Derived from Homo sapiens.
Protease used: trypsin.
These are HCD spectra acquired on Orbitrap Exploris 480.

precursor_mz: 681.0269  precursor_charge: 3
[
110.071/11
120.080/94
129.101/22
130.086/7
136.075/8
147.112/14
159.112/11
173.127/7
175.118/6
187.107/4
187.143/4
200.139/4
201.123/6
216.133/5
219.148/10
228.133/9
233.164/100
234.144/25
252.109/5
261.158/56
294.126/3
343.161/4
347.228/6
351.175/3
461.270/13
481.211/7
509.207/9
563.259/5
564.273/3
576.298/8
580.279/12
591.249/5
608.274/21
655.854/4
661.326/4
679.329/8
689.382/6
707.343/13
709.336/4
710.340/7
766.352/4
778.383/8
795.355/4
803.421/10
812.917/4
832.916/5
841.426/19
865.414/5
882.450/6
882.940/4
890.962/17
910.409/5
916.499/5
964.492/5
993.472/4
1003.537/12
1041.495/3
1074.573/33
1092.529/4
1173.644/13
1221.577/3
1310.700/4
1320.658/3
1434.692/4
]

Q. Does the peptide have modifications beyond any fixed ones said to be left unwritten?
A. No, none.

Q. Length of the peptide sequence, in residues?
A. Peptide length = 19 residues.

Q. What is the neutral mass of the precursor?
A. Take the m/z, subtract 1.00728, multiply what remains by 3, and you get 2040.059 Da.

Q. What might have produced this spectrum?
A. LFVGAENHVASLNLDNISK
Probability correct: 0.99

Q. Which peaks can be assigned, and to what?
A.
110.07  Imm-H
120.08  Imm-F
129.10  y(1)-18
130.09  y(1)-17
147.11  y(1)
173.13  int SL-28
200.14  int LN-28
201.12  int SL
216.13  y(2)-18
228.13  int LN
233.16  a(2)
234.14  y(2)
252.11  int NH
261.16  b(2)
343.16  int NLD
347.23  y(3)
351.18  int NHV
461.27  y(4)
576.30  y(5)
655.85  y(12)^2
689.38  y(6)
803.42  y(7)
812.92  y(15)^2
832.92  y(16)-17^2
841.43  y(16)^2
882.45  y(17)-17^2
890.96  y(17)^2
916.50  y(8)
964.49  y(18)^2
1003.54  y(9)
1074.57  y(10)
1173.64  y(11)
1310.70  y(12)

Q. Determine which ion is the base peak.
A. m/z 233.164, ion a(2), the first 2 residues (LF), charge 1+, minus CO.

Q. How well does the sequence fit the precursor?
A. Calculation gives m/z 681.0286, hence an error of -2.5 ppm.

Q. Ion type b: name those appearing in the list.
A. b2.